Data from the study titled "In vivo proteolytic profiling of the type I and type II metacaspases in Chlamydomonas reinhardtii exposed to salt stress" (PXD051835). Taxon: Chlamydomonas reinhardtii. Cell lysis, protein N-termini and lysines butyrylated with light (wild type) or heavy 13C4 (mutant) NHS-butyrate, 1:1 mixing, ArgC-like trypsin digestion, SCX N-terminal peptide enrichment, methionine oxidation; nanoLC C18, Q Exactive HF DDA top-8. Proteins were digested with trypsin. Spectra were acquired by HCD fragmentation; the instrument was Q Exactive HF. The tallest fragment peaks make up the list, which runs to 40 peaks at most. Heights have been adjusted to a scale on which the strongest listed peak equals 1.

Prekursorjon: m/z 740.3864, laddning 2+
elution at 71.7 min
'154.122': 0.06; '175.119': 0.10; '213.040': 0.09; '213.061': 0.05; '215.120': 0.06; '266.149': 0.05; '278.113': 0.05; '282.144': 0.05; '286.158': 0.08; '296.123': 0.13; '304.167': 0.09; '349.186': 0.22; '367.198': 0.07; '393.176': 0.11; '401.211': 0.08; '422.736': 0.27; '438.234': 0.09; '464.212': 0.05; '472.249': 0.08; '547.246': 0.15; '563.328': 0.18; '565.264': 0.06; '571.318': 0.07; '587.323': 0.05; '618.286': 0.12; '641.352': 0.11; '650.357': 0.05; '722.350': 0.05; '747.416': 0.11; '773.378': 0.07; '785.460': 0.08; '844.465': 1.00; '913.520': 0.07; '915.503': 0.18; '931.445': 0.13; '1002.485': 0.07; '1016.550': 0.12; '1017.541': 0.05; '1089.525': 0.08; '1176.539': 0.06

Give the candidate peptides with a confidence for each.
{"(-17.03)-QSPPATAPPSPPPPR": 0.99}

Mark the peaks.
y1 175.119
internal-PPA 266.149
b3-H2O 278.113
internal-SPP 282.144
b3 296.123
internal-PPAT 367.198
b4 393.176
y8++ 422.736
internal-PPATA 438.234
b5 464.212
b6-H2O 547.246
y5 563.328
b6 565.264
b7-H2O 618.286
y13++ 641.352
y6 650.357
y7 747.416
y8 844.465
y9 915.503
y10 1016.550

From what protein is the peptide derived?
Phosphoglycerate mutase (CHLRE_05g232550v5, A0A2K3DRW1), residues 121 to 135.

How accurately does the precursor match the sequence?
We calculate m/z 740.3832, so the error is +4.4 ppm.

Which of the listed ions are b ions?
b3, b4, b5 and b6.

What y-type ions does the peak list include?
y1, y5, y6, y7, y8, y9, y10 and y13.